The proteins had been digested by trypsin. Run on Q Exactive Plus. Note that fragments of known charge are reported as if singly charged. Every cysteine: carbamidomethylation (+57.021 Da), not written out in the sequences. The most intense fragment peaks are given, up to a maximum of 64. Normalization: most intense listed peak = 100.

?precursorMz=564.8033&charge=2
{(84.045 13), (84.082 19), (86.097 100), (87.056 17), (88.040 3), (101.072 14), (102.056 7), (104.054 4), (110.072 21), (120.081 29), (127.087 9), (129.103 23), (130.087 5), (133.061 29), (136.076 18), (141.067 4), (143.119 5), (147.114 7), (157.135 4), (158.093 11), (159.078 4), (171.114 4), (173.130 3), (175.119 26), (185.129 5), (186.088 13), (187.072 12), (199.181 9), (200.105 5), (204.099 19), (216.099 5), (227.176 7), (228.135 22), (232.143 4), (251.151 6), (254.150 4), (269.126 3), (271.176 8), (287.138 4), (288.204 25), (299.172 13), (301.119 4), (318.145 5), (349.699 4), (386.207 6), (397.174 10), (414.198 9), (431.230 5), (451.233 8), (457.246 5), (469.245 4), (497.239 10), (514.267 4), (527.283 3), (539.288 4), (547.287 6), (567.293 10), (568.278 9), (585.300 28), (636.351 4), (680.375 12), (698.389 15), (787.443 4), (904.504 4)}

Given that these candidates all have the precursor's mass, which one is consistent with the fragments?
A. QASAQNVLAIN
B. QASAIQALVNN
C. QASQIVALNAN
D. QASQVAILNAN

Chosen: D (QASQVAILNAN).

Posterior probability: 0.98
Peak labels: y1+ 133.061, y2+ 204.099, y3+ 318.145, y4+ 431.230, b2+ 200.105, b3+ 287.138, b5+ 514.267, b6+ 585.300, b7+ 698.389, y2-H2O+ 186.088, y2-NH3+ 187.072, y3-NH3+ 301.119, y4-NH3+ 414.198, y5-NH3+ 527.283, b3-H2O+ 269.126, b5-NH3+ 497.239, b6-H2O+ 567.293, b6-NH3+ 568.278, b7-H2O+ 680.375, a1+ 101.072, int. AS-H2O 141.067, int. VA-CO 143.119, int. AI-CO 157.135, int. AS 159.078, int. VA 171.114, int. AI 185.129, int. IL-CO 199.181, int. SQ 216.099, int. IL 227.176, int. QV 228.135, int. QVA 299.172, int. ASQV 386.207, immonium Q-NH3 84.045, immonium L/I 86.097, immonium N 87.056